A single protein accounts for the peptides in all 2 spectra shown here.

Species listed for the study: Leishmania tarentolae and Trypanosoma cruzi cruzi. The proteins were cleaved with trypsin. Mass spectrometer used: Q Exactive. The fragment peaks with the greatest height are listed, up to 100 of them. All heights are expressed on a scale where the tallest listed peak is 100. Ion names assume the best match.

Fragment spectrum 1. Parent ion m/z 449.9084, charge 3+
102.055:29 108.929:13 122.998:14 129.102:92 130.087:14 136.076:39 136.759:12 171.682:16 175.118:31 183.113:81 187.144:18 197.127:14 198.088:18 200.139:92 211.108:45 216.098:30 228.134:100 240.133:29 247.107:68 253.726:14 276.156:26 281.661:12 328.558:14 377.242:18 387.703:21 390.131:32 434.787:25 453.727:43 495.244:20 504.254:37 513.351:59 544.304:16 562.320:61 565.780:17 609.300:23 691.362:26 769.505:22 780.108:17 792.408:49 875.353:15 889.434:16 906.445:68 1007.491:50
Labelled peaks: imm. E = 102.055, y1-H2O+ = 129.102, y1-NH3+ = 130.087, int TN-H2O = 198.088, a2+ = 200.139, b2-NH3+ = 211.108, int TN = 216.098, b2+ = 228.134, y2+ = 276.156, y5++ = 281.661, y7-H2O++ = 387.703, y8++ = 453.727, y9-H2O++ = 495.244, y9++ = 504.254, y5-H2O+ = 544.304, y5+ = 562.320, y11-NH3++ = 609.300, y6+ = 691.362, y7+ = 792.408, y8-NH3+ = 889.434, y8+ = 906.445, y9+ = 1007.491
Plausible peptides:
- LNLTNTEGTKEK (0.99)

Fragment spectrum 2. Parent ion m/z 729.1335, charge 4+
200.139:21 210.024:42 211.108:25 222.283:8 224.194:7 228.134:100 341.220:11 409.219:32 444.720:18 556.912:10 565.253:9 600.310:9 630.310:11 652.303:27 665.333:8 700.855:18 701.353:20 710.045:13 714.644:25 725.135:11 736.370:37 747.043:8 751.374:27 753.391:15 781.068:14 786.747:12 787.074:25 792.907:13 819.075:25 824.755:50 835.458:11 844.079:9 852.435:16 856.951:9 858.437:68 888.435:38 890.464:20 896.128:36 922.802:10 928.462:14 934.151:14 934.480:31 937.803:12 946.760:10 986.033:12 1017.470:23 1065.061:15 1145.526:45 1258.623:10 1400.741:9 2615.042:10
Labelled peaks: a2+ = 200.139, b2-NH3+ = 211.108, b2+ = 228.134, b3+ = 341.220, y3+ = 409.219, y7++ = 444.720, y5+ = 652.303, y11++ = 665.333, y12++ = 700.855, y12++ isotope = 701.353, y19+++ = 710.045, y13++ = 736.370, y6+ = 751.374, y21+++ = 786.747, y14++ = 792.907, y22+++ = 824.755, y15++ = 856.951, y23+++ = 858.437, y7+ = 888.435, y24+++ = 896.128, y25+++ = 934.151, y25+++ isotope = 934.480, y8+ = 1017.470, y9+ = 1145.526, y10+ = 1258.623, y25++ = 1400.741
Plausible peptides:
- LNLTNTEGTKEKLAAAIQEHVQDAYR (0.99)

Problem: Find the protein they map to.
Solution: 30S Ribosomal protein S17 (ECC02_001323, A0A7J6YG11, Trypanosoma cruzi).

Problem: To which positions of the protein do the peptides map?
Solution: LNLTNTEGTKEK (198-209), LNLTNTEGTKEKLAAAIQEHVQDAYR (198-223).

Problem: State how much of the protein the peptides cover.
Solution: Coverage: 26 of 309 residues, 8%.